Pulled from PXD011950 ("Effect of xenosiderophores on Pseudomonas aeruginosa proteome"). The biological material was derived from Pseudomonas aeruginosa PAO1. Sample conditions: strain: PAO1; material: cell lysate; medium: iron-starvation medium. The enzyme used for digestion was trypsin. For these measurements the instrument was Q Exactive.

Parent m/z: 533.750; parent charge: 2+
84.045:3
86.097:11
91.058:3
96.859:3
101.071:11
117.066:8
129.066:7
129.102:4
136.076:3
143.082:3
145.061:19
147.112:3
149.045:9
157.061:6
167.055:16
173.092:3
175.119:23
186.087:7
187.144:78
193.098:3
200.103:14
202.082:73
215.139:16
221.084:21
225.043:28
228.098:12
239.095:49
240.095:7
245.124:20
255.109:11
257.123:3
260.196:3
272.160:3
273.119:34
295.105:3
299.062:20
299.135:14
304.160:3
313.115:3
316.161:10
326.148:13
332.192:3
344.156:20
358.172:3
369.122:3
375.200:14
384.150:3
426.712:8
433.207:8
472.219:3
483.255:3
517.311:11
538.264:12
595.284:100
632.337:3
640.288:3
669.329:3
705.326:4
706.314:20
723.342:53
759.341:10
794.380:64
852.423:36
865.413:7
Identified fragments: 175.119 y1 +R, 304.160 y2 +E, 375.200 y3 +A, 538.264 y4 +Y, 595.284 y5 +G, 723.342 y6 +Q, 794.380 y7 +A, 865.413 y8 +A, 145.061 b2 +SG, 202.082 b3 +G, 273.119 b4 +A, 344.156 b5 +A, 472.219 b6 +Q, 358.172 y3-NH3, 705.326 y6-H2O, 706.314 y6-NH3, 255.109 b4-H2O, 326.148 b5-H2O, 117.066 a2, 245.124 a4, 316.161 a5, 129.066 int GA, 143.082 int AA, 186.087 int QG, 200.103 int AQ, 257.123 int AQG, 84.045 immonium E-H2O, 101.071 immonium Q, 136.076 immonium Y
Call: SGGAAQGYAER
Assignment confidence: almost certain, 99%
Chemical formula: C43H67N15O17
Theoretical neutral mass: 1065.4839 Da
Matched intensity: 58%
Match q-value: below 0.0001
From protein: Lipoamide acyltransferase component of branched-chain alpha-keto acid dehydrogenase complex (bkdB, Q9I1M0)
Residues: 186-196
Protein's organism: Pseudomonas aeruginosa
Order not shown by the fragments: S1-G2